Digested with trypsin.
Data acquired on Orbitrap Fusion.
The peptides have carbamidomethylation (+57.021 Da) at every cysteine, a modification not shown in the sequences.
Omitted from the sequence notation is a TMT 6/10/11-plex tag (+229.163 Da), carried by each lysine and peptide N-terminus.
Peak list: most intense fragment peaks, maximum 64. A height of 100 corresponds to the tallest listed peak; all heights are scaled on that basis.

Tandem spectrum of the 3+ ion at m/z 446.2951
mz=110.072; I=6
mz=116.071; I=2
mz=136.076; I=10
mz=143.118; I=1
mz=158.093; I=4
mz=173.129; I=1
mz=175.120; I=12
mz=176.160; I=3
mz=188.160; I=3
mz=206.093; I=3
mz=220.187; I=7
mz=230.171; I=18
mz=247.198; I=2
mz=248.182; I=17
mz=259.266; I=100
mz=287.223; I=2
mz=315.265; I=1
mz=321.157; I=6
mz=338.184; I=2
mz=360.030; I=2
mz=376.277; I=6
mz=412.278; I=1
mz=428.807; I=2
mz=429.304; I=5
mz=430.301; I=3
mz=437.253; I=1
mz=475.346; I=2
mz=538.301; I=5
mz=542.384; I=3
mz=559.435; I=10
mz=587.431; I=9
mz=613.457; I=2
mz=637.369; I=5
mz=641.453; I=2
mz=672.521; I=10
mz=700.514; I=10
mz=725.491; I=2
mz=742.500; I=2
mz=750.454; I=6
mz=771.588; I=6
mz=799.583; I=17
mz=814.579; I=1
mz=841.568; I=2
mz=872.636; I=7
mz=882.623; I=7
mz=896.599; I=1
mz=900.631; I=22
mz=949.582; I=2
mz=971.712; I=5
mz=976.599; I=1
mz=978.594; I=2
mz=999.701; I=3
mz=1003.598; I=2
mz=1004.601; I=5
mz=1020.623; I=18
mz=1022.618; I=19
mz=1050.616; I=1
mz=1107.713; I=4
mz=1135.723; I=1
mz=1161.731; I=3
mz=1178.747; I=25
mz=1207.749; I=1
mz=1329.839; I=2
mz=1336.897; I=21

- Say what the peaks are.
  y(1) +R (175.120), y(2) +Y (338.184), y(3) +V (437.253), y(4) +T (538.301), y(5) +V (637.369), y(6) +I (750.454), b(1) +K (587.431), b(2) +I (700.514), b(3) +V (799.583), b(4) +T (900.631), b(5) +V (999.701), y(1)-NH3 (158.093), y(2)-NH3 (321.157), b(4)-H2O (882.623), a(1) (559.435), a(2) (672.521), a(3) (771.588), a(4) (872.636), a(5) (971.712), Y immonium (136.076), whole tag (230.171)

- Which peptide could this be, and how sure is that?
  KIVTVYR 99%

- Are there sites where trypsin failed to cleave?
  Yes; the enzyme missed 1, after K1.

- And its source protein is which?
  Spore coat protein B (cotB, P07789), residues 26 to 32.